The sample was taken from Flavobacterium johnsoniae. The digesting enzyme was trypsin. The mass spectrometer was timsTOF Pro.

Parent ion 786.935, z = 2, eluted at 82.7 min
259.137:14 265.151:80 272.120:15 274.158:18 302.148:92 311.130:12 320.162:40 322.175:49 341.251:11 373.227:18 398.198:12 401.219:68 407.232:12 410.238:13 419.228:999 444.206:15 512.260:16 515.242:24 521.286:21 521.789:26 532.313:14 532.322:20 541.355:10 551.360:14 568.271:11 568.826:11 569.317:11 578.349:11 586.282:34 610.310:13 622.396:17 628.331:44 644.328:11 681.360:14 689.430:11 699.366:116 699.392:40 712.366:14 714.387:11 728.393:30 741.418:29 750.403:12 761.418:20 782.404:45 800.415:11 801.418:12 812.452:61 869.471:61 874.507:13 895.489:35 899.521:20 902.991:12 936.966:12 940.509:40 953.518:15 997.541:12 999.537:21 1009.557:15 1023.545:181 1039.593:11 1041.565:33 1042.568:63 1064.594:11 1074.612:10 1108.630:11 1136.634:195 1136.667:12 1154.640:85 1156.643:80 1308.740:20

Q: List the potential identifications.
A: APSSTAALLQTIPGFV (99%)

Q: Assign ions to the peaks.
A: 265.151: y2 | 302.148: internal-PGF | 322.175: y3 | 401.219: y4-H2O | 419.228: y4 | 444.206: b5 | 515.242: b6 | 532.313: y5 | 568.271: b7-H2O | 586.282: b7 | 681.360: b8-H2O | 699.366: b8 | 761.418: y7 | 812.452: b9 | 874.507: y8 | 940.509: b10 | 1023.545: b11-H2O | 1041.565: b11 | 1136.634: b12-H2O | 1154.640: b12

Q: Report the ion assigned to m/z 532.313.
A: mz=532.313; ion=y5; description=the last 5 residues (IPGFV), charge 1+

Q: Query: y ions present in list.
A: y2, y3, y4, y5, y7 and y8.

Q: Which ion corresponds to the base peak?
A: Ion: y4. m/z: 419.228. Corresponds to the last 4 residues (PGFV), charge 1+.